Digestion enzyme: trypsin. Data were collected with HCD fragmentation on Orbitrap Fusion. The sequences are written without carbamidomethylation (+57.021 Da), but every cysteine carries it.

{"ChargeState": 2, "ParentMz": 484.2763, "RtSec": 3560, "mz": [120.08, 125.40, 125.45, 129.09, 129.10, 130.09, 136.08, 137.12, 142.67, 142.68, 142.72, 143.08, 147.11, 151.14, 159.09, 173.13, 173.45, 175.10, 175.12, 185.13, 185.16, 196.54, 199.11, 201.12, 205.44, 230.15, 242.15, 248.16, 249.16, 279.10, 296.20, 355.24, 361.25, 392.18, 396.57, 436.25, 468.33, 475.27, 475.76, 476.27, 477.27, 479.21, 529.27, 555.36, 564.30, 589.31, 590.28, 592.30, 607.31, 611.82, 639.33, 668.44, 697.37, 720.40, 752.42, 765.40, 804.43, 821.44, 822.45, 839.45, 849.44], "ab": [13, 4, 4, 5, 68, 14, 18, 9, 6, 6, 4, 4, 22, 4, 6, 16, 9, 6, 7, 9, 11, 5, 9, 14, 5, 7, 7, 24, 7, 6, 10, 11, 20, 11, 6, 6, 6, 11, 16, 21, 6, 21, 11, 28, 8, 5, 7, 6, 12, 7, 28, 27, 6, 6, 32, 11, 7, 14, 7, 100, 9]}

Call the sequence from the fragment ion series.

Precursor: m/z 484.2763; charge: 2+; neutral mass: 966.538 Da.

y ladder, starting at 19.018 for water plus a proton, read from the C-terminus:
y1 147.11: +128.09 = K
y2 248.16: +101.05 = T
y3 361.25: +113.09 = L/I
y4 476.27: +115.02 = D
y5 639.33: +163.06 = Y
y6 752.42: +113.09 = L/I
y7 839.45: +87.03 = S
Last y ion to MH+: 128.10 = K

In the b series, reading runs from the N-terminus and begins at a proton (1.007):
b 607.31: +606.30 = an open gap
b 821.44: +214.13 = a gap consistent with L/I + T
Last b ion to whole peptide (MH+, less water): 128.09 = K

The sequence assigned to this spectrum is KSLYDLTK, and its computed mass is 966.539 Da. The masses do not tell L from I, so that choice is not read from the ladders.

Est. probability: 99%
Peak annotations:
147.11,y1
248.16,y2
361.25,y3
476.27,y4
639.33,y5
752.42,y6
839.45,y7
607.31,b5
821.44,b7
129.10,y1-H2O
130.09,y1-NH3
230.15,y2-H2O
199.11,b2-NH3
590.28,b5-NH3
475.27,precursor-H2O++
475.76,precursor-NH3++
173.13,int SL-CO
201.12,int SL
279.10,int YD
392.18,int LYD
479.21,int SLYD
136.08,Imm-Y